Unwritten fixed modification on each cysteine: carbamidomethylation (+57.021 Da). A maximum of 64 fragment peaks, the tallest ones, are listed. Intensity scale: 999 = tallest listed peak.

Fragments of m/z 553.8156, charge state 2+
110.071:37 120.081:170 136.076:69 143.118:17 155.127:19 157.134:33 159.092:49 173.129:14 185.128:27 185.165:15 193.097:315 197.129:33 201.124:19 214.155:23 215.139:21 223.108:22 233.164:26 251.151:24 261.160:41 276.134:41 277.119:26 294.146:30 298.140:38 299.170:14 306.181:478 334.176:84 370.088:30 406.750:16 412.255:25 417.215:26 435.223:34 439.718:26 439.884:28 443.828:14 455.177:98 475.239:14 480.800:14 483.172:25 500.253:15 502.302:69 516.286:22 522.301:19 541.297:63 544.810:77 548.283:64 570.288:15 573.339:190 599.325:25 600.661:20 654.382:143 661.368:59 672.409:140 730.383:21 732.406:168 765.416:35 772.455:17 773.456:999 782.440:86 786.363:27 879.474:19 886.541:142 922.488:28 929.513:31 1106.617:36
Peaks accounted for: 185.128 = y1 +R(+10.01); 299.170 = y2 +N; 773.456 = y6; 886.541 = y7 +L; 334.176 = b3 +GYL; 193.097 = a2; 306.181 = a3; 544.810 = precursor-18(2+); 197.129 = LT-18 internal; 215.139 = LT internal; 233.164 = LF-28 internal; 261.160 = LF internal; 120.081 = imm(F); 136.076 = imm(Y)
Suggested sequence: GYLLFLTNR(+10.01)
Conf.: 80%
Alternative assignments: none

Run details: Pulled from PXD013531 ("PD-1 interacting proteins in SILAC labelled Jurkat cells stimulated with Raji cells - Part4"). The sample was taken from Homo sapiens. The sample: strain: Jurkat T cells with heavy-labelled Raji B cells; material: PD-1-OST affinity-purified complexes from cell lysate; extract: Strep-Tactin affinity purification. Digestion of the proteins employed trypsin. Source instrument: Orbitrap Fusion Lumos. Charge deconvolution was applied to those fragments whose charge was readable.